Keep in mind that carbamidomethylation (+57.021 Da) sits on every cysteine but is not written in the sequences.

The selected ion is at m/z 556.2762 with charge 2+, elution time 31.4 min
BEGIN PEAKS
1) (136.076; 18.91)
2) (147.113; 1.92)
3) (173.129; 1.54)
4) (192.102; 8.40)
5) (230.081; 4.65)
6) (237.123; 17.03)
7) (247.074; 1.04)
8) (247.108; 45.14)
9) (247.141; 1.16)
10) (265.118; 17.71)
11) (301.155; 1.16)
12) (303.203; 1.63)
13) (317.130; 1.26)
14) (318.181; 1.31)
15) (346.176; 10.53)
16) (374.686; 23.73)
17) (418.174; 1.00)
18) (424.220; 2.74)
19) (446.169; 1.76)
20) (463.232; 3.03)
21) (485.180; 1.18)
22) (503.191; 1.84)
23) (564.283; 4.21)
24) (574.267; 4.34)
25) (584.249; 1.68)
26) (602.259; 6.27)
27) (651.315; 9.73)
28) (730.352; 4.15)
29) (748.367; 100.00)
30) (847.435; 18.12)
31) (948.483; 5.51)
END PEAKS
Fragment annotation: {"147.113": "y1 +K", "303.203": "y3 +GV", "463.232": "y4 +C", "564.283": "y5 +T", "651.315": "y6 +S", "748.367": "y7 +P", "374.686": "y7++", "847.435": "y8 +V", "424.220": "y8++", "948.483": "y9 +T", "265.118": "b2 +YT", "730.352": "y7-H2O", "247.108": "b2-H2O", "346.176": "b3-H2O", "237.123": "a2", "317.130": "CGV internal", "418.174": "TCGV internal", "446.169": "PSTC internal", "503.191": "PSTCG internal", "602.259": "PSTCGV internal", "136.076": "immonium Y"}
Ranked matches:
#1 YTVPSTCGVK (confidence 0.99)
Modified residues: only the fixed ones | Calculated monoisotopic mass: 1110.5379 Da | Mass error: -0.1 ppm | Intensity explained: 92% | Backbone bonds with an ion: 8 of 9 | Protein match: Glucoamylase (glaA, P36914) | Organism: Aspergillus oryzae | Precursor neutral mass: 1110.538 Da | Order not shown by the fragments: G8-V9

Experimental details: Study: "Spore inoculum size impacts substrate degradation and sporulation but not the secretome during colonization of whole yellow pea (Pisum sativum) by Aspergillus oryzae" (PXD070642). The study's record names Lathyrus oleraceus and Aspergillus oryzae RIB40. Experimental condition: material: aqueous extract of colonized pea; time: 7 days; medium: whole yellow pea (solid-state fermentation). The digesting enzyme was trypsin. Spectra from Orbitrap Exploris 480.